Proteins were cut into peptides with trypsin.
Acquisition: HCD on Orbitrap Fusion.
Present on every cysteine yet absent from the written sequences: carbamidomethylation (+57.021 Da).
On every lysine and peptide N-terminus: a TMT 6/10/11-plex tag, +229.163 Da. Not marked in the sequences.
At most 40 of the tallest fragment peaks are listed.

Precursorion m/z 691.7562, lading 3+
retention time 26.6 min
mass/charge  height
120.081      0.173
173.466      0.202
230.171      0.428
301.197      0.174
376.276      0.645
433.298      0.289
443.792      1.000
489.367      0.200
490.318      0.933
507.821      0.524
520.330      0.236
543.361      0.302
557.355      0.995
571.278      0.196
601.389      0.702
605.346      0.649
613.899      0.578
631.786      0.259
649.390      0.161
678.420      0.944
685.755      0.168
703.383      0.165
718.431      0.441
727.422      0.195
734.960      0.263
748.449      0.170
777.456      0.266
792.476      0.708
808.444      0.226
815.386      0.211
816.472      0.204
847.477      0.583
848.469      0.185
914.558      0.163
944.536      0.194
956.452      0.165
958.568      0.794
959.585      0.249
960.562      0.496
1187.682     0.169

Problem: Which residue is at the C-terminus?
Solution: K = lysine.

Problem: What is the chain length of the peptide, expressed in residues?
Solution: Length: 13 residues.

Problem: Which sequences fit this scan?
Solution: AKLDQVIELN(+0.98)GGK (very high)

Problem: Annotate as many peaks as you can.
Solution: 230.171 = intact tag, 376.276 = y1, 433.298 = y2, 443.792 = b4^2, 490.318 = y3, 507.821 = b5^2, 557.355 = b6^2, 605.346 = y4, 613.899 = b7^2, 678.420 = b8^2, 685.755 = precursor-H2O^3, 718.431 = y5, 734.960 = b9^2, 792.476 = b10^2, 847.477 = y6, 960.562 = y7, 1187.682 = y9